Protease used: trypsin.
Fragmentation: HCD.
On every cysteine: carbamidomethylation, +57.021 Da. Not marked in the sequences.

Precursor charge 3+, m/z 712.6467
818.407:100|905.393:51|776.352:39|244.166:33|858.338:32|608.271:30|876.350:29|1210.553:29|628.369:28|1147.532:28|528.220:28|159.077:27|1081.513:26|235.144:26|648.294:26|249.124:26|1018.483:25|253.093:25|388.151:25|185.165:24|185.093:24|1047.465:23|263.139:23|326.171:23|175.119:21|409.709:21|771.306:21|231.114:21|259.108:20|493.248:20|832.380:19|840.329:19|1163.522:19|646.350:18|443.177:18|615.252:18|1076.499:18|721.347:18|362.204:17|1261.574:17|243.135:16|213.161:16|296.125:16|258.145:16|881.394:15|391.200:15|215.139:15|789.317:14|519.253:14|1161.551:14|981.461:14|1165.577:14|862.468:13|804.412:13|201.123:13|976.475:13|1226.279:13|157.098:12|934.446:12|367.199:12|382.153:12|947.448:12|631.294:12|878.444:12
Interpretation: HDFQSSSSPSEEPLDMSQK
Conf.: 99%
Elemental formula: C88H134N24O36S; Calculated monoisotopic mass: 2134.9113 Da; Error: +3.2 ppm; Explained intensity: 37%; Stretches of unproven order: H1-D2, F3-Q4, S17-K19
Peak assignments: b2 253.093; y2-NH3 258.145; y5-NH3^2 296.125; internal PLD 326.171; y3 362.204; b3-H2O 382.153; y7^2 409.709; internal PSEE 443.177; y4 493.248; b4 528.220; y5 608.271; b5 615.252; y6 721.347; b7-H2O 771.306; b7 789.317; y7 818.407; b8-H2O 858.338; b8 876.350; y8 947.448; y9 1076.499; y10 1163.522